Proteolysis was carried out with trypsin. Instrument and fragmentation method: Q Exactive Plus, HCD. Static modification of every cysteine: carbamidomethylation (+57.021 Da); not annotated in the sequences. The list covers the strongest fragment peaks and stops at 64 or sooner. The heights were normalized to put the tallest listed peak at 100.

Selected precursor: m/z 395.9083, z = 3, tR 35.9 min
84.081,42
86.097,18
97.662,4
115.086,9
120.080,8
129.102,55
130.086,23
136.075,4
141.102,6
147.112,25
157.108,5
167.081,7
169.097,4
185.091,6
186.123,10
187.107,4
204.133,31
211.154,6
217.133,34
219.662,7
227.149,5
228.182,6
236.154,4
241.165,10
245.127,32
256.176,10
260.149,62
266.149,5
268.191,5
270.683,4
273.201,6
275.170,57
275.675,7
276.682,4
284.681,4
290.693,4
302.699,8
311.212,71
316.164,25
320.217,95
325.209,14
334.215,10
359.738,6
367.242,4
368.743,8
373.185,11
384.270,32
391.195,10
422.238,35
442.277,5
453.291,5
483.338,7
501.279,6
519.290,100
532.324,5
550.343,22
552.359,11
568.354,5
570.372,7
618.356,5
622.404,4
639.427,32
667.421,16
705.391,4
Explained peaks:
84.081,immonium K-NH3
120.080,b2-NH3^2
129.102,y1-H2O
130.086,y1-NH3
147.112,y1
167.081,PS-H2O internal
185.091,PS internal
186.123,y2-H2O
187.107,y2-NH3
204.133,y2
217.133,PF-CO internal
228.182,a2
241.165,b4^2
245.127,PF internal
256.176,b2
260.149,y5^2
275.170,y3
275.675,b5-H2O^2
284.681,b5^2
316.164,PFA internal
325.209,b6-H2O^2
334.215,b6^2
367.242,b3-NH3
373.185,PFAG internal
384.270,b3
422.238,y4
519.290,y5
550.343,b5-H2O
568.354,b5
618.356,y6
639.427,a6
667.421,b6
705.391,y7
Candidate: RVKPSVPFAGK
Estimated confidence: secure
Modified residues: none | Formula: C55H92N16O13 | Theoretical neutral mass: 1184.7030 Da | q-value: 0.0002 | Precursor neutral mass: 1184.703 Da | Order taken from the database: R1-V2